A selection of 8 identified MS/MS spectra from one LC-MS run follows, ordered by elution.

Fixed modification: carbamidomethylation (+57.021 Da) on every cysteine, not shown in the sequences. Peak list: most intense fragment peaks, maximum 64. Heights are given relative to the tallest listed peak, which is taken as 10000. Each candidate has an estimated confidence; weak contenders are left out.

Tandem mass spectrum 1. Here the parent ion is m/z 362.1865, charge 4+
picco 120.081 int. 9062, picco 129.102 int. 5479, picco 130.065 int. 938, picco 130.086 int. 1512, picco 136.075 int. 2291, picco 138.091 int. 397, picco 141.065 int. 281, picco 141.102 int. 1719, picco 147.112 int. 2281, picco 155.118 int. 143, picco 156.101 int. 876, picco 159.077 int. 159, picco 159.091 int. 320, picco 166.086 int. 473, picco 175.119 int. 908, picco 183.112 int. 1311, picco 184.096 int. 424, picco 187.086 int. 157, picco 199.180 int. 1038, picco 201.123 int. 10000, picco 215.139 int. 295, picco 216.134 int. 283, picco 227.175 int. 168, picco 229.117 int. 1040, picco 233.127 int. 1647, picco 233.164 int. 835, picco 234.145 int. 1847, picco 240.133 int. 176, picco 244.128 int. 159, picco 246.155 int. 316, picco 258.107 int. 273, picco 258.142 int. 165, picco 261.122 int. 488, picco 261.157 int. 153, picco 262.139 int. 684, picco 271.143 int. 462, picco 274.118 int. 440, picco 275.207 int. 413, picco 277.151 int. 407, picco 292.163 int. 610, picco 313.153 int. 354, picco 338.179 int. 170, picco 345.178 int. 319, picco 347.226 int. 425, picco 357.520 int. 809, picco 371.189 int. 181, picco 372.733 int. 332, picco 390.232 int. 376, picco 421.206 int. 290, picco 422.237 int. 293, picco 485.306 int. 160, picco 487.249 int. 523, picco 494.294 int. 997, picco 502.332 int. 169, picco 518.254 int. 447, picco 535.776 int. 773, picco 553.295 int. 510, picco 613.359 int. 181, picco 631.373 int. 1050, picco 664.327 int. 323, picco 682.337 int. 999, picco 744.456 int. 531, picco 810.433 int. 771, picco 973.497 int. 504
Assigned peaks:
  120.081 immonium F
  129.102 y1-H2O
  130.086 y1-NH3
  136.075 immonium Y
  147.112 y1
  201.123 a2
  229.117 b2
  233.127 internal PY-CO
  233.164 internal LF-CO
  240.133 internal KE-H2O
  244.128 y2-H2O
  258.142 internal KE
  261.122 internal PY
  261.157 internal LF
  262.139 y2
  277.151 y4^2
  292.163 internal YK
  357.520 y8^3
  390.232 y3
  421.206 internal YKE
  487.249 y7^2
  535.776 y8^2
  553.295 y4
  664.327 y5-H2O
  682.337 y5
  810.433 y6
  973.497 y7
Peptide call: DLFPYKEYKDK 99%
Calculated mass: 1444.7238 Da; From protein: Hepatoma-derived growth factor-related protein 3 (Hdgfl3, Q9JMG7); Position in protein: 61-71; Species: Mus musculus

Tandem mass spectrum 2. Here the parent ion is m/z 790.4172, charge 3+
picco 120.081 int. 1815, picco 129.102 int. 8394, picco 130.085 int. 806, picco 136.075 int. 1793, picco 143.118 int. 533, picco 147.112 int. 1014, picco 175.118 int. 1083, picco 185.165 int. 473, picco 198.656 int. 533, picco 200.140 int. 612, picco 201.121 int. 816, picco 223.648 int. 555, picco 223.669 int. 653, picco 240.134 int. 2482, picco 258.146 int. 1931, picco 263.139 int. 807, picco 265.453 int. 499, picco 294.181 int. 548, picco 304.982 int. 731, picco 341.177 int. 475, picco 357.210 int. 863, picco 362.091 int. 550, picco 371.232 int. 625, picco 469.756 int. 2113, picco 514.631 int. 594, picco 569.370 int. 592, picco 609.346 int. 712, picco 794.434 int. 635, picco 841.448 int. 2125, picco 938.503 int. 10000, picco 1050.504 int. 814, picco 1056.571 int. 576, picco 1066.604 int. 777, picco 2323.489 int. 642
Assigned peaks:
  136.075 immonium Y
  175.118 y1
  240.134 b2-H2O
  258.146 b2
  263.139 internal VY
  294.181 internal PPV
  357.210 b3
  469.756 y9^2
  569.370 b5
  841.448 y8
  938.503 y9
  1056.571 y19^2
  1066.604 y10
Peptide call: KEVIVYVDDNQKPPVGEGLNR 90%
Calculated mass: 2368.2387 Da; From protein: Nuclear pore complex protein Nup98-Nup96 (Nup98, Q6PFD9); Position in protein: 797-817; Species: Mus musculus

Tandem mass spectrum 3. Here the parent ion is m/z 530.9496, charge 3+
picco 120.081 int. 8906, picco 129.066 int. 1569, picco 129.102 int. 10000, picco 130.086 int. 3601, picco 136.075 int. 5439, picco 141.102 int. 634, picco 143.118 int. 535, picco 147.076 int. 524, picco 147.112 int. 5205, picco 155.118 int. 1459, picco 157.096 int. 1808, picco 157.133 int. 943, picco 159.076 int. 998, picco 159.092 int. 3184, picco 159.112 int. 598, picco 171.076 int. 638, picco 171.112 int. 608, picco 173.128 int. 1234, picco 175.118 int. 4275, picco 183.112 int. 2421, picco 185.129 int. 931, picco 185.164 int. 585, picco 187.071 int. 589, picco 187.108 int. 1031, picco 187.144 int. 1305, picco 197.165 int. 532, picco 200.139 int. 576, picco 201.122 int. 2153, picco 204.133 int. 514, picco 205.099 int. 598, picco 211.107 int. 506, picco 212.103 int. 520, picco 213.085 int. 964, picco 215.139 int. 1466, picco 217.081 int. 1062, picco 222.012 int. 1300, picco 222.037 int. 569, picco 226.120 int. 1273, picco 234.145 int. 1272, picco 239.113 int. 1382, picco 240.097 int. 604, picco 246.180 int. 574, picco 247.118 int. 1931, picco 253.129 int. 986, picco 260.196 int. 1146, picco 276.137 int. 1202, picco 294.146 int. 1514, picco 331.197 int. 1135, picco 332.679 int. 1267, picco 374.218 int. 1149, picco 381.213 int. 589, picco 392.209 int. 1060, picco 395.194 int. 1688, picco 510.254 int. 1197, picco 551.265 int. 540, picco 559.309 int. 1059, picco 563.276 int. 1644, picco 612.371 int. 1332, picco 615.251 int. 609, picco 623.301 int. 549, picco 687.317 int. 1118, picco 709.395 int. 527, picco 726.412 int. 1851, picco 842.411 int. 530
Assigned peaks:
  129.102 y1-H2O
  130.086 y1-NH3
  147.112 y1
  276.137 y2-H2O
  294.146 y2
  331.197 y3-CH4SO
  395.194 y3
  559.309 y5-CH4SO
  612.371 b6
  623.301 y5
  709.395 b7-NH3
  726.412 b7
Peptide call: KLLADANLEEVTM(ox)K 90%
Calculated mass: 1589.8335 Da; From protein: Protein DEK (Dek, Q7TNV0); Position in protein: 336-349; Species: Mus musculus

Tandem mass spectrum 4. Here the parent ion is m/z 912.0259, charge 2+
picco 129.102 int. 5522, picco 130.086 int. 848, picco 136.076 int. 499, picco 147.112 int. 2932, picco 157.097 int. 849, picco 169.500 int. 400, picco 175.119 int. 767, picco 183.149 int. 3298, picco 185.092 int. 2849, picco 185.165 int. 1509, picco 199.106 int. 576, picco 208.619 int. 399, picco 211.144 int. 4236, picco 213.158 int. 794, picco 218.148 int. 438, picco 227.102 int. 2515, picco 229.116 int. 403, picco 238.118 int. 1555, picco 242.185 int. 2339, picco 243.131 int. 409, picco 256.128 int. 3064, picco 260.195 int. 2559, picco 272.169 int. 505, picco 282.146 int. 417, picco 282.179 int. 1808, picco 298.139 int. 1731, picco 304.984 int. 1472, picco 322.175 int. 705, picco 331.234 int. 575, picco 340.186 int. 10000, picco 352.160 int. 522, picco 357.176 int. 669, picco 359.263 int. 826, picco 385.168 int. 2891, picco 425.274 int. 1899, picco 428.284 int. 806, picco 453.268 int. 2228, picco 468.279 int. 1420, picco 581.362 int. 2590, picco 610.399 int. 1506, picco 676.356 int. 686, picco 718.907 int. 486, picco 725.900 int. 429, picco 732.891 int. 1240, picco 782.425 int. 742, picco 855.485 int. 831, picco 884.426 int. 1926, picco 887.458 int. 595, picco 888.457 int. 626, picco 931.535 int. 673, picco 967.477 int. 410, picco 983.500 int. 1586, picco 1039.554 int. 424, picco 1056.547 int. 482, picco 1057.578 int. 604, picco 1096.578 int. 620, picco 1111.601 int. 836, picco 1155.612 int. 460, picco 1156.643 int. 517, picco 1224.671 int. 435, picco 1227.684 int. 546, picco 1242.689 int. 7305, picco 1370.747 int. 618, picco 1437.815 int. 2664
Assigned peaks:
  129.102 y1-H2O
  130.086 y1-NH3
  147.112 y1
  183.149 a2
  185.165 internal VL-CO
  199.106 internal PE-CO
  211.144 b2
  213.158 internal VL
  227.102 internal PE
  229.116 internal EV
  242.185 y2-H2O
  243.131 internal EL
  260.195 y2
  322.175 b3-H2O
  340.186 b3
  359.263 y3
  425.274 a4
  453.268 b4
  468.279 internal PELK
  581.362 b5
  732.891 b13^2
  782.425 b14^2
  855.485 y15^2
  931.535 y8
  1224.671 y11-H2O
  1242.689 y11
Peptide call: LPELKPVDKESEVVLK 99%
Calculated mass: 1822.0452 Da; From protein: ATP-binding cassette sub-family F member 3 (Abcf3, Q8K268); Position in protein: 464-479; Species: Mus musculus

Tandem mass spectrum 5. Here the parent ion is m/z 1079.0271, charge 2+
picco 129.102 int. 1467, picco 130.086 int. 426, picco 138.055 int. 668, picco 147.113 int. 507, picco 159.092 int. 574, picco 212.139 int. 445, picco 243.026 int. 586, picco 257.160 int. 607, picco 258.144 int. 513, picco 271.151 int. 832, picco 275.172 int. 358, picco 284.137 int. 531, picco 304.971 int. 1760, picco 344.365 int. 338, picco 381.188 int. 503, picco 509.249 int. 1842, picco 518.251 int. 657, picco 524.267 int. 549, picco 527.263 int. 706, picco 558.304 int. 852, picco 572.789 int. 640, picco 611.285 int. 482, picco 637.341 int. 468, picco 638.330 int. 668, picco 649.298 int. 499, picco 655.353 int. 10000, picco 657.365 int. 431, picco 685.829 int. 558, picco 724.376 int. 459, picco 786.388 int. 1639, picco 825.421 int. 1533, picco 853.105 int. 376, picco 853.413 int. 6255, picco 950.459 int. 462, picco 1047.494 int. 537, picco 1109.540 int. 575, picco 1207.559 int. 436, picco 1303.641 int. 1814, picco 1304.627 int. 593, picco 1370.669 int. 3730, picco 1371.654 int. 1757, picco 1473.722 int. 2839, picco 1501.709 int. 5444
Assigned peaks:
  129.102 y1-H2O
  130.086 y1-NH3
  147.113 y1
  159.092 immonium W
  257.160 y2-H2O
  258.144 y2-NH3
  271.151 b3
  275.172 y2
  284.137 internal PW
  381.188 internal PPW
  509.249 internal PPWQ
  524.267 b10^2
  558.304 y4
  572.789 b11^2
  611.285 b6
  638.330 y5-NH3
  649.298 internal PPPPEM
  655.353 y5
  685.829 b13^2
  724.376 b7
  786.388 y6
  825.421 a8
  853.413 b8
  950.459 b9
  1109.540 y9
  1303.641 y11
  1370.669 b13
  1501.709 b14
Peptide call: GGRPNEIEPPPPEMPPWQK with an M+1 precursor 90%
Calculated mass: 2155.0521 Da

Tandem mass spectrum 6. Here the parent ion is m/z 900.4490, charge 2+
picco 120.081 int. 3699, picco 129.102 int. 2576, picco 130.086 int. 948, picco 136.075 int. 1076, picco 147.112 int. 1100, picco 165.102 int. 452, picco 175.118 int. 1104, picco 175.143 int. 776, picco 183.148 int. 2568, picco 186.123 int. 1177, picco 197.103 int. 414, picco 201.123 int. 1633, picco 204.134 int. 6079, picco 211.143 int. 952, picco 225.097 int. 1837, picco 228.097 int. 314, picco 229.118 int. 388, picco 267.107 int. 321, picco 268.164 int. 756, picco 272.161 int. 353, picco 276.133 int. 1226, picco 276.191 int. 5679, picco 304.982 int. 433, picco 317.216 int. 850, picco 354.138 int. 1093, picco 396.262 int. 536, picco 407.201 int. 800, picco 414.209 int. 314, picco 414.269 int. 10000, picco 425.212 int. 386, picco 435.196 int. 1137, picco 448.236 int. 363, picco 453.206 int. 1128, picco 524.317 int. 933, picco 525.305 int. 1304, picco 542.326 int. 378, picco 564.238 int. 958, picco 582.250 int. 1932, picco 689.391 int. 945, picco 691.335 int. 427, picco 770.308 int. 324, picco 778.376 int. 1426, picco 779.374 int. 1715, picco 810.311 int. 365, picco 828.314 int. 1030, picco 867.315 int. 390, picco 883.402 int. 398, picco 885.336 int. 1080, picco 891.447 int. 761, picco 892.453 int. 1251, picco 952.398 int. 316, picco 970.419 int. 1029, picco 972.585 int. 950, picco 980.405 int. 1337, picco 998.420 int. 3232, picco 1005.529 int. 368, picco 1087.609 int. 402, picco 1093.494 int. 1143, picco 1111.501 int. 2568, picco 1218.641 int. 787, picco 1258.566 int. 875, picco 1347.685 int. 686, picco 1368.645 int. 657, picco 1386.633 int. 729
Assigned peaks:
  120.081 immonium F
  129.102 y1-H2O
  130.086 y1-NH3
  147.112 y1
  183.148 internal PI-CO
  186.123 y2-H2O
  197.103 internal SH-CO
  201.123 a2
  204.134 y2
  211.143 internal PI
  225.097 internal SH
  229.118 b2
  267.107 internal HE
  268.164 internal PIG
  276.133 internal FQ
  317.216 y3
  354.138 internal SHE
  414.269 y4
  425.212 a4
  435.196 b4-H2O
  453.206 b4
  525.305 y5-NH3
  542.326 y5
  564.238 b5-H2O
  582.250 b5
  689.391 y6
  810.311 b7-H2O
  828.314 b7
  867.315 b8-H2O
  885.336 b8
  891.447 precursor-H2O^2
  970.419 a9
  972.585 y9
  980.405 b9-H2O
  998.420 b9
  1087.609 y10
  1093.494 b10-H2O
  1111.501 b10
  1218.641 y11
  1258.566 b11
  1347.685 y12
  1386.633 b12
Peptide call: EVSHEMDGLIFQPIGK 99%
Calculated mass: 1798.8924 Da; From protein: mRNA-capping enzyme (Rngtt, O55236); Position in protein: 432-447; Species: Mus musculus

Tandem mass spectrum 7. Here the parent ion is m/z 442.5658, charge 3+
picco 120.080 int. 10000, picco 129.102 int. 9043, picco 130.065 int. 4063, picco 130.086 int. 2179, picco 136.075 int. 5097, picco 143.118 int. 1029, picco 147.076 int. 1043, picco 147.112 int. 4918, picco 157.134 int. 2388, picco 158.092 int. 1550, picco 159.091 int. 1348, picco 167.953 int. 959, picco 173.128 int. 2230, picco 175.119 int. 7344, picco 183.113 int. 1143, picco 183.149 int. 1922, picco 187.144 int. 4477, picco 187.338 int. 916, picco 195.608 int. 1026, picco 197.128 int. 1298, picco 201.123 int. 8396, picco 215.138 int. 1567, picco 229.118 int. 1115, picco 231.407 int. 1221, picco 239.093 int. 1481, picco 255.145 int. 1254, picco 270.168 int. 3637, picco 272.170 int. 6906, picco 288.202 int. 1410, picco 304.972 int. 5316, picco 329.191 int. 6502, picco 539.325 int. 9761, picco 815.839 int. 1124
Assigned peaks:
  158.092 y1-NH3
  175.119 y1
  201.123 a2
  229.118 b2
  255.145 y2-NH3
  270.168 y5^2
  272.170 y2
  329.191 y3
  539.325 y5
Peptide call: DLQEMGIPLGPR 90%
Calculated mass: 1324.6809 Da; From protein: Triacylglycerol hydrolase DDHD2 (Ddhd2, Q80Y98); Position in protein: 423-434; Species: Mus musculus

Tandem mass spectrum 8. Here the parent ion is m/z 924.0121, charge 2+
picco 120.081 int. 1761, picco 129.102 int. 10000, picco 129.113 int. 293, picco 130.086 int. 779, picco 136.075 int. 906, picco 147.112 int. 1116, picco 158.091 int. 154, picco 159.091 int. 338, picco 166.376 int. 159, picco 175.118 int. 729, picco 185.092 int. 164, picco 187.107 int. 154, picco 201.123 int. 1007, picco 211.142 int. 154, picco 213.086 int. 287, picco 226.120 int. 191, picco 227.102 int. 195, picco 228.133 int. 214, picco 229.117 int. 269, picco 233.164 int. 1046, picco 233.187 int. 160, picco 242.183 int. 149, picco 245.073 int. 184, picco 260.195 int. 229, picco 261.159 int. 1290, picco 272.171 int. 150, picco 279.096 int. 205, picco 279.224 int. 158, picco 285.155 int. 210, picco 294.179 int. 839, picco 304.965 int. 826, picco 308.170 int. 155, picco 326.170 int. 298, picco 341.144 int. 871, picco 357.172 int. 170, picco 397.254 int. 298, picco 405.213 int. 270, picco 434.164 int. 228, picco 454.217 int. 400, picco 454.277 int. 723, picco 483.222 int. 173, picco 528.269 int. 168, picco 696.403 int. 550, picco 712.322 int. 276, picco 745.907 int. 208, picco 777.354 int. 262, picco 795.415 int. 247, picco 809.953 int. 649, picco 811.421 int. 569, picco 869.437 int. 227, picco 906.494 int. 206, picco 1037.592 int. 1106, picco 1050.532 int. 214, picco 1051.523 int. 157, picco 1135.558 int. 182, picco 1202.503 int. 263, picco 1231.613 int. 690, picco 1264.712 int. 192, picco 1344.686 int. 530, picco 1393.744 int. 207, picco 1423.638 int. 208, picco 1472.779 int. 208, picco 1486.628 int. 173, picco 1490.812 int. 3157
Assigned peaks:
  129.102 y1-H2O
  130.086 y1-NH3
  147.112 y1
  201.123 a2
  229.117 b2
  242.183 y2-H2O
  260.195 y2
  308.170 internal IGH
  341.144 internal PEN
  357.172 internal ENI
  397.254 y3
  454.277 y4
  696.403 y6
  745.907 y13^2
  809.953 y14^2
  811.421 y7
  906.494 b8-NH3
  1037.592 y9
  1264.712 y11
  1393.744 b12
  1472.779 y13-H2O
  1490.812 y13
Peptide call: DLKPENILLDEIGHIK 99%
Calculated mass: 1846.0200 Da; From protein: Ribosomal protein S6 kinase alpha-6 (Rps6ka6, Q7TPS0); Position in protein: 218-233; Species: Mus musculus

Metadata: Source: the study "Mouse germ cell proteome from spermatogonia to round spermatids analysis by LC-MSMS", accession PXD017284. organism=Mus musculus. Sample conditions: material: male germ cells; fraction: fraction 2. Proteins were proteolysed with trypsin. Mass spectrometer Q Exactive HF, fragmentation HCD.